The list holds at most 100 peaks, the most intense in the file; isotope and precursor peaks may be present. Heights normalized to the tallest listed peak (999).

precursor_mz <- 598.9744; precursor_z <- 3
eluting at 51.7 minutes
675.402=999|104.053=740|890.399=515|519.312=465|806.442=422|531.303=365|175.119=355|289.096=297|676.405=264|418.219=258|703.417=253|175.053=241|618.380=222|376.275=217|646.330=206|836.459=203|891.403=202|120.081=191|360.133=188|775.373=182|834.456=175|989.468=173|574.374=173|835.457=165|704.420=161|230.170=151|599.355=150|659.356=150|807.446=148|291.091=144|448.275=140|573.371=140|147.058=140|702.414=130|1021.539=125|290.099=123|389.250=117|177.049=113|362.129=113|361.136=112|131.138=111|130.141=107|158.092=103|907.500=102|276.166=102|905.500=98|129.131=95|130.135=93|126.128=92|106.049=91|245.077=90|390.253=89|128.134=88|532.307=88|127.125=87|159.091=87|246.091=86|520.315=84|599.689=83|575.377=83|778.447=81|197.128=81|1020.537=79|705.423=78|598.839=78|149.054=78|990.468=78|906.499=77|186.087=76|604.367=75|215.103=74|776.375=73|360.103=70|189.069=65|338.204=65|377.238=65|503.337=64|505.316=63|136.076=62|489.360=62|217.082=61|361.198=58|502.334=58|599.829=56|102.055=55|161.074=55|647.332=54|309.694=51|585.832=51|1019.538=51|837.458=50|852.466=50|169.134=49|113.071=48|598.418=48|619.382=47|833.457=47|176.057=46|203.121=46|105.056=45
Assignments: 175.119: y1; 361.198: y2; 418.219: y3; 531.303: y4; 646.330: y5; 775.373: y6; 890.399: y7; 989.468: y8; 377.238: b1; 448.275: b2; 519.312: b3; 618.380: b4; 675.402: b5; 806.442: b6; 1020.537: b8; 158.092: y1-NH3; 778.447: a6; 161.074: internal GM-CO; 189.069: internal GM; 215.103: internal VD; 217.082: internal DE-CO; 245.077: internal DE; 360.103: internal DED; 102.055: Imm-E; 104.053: Imm-M; 120.081: Imm-F; 159.091: Imm-W; 230.170: intact tag; 126.128: reporter; 127.125: reporter; 128.134: reporter; 129.131: reporter; 130.135: reporter; 130.141: reporter; 131.138: reporter; 105.056: Imm-M+i; 520.315: b3+i; 532.307: y4+i; 619.382: b4+i; 647.332: y5+i; 676.405: b5+i; 776.375: y6+i; 807.446: b6+i; 891.403: y7+i; 990.468: y8+i
Rank 1: [TMT6plex]-FAAVGMVDEDLGWR - 99%
PTMs: a TMT 6/10/11-plex tag on the N-terminus; Calculated mass: 1793.8973 Da; Mass error: +2.2 ppm; Explained intensity: 58%; Bond coverage: 13 of 13; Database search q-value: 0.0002

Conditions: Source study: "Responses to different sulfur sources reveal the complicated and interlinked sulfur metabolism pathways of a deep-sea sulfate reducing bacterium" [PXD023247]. In terms of species, the sample is from Oceanidesulfovibrio marinus. The sample: run type: fraction series; strain: CS1; material: cells. The proteins had been digested by trypsin. Which instrument and fragmentation? Q Exactive Plus and HCD.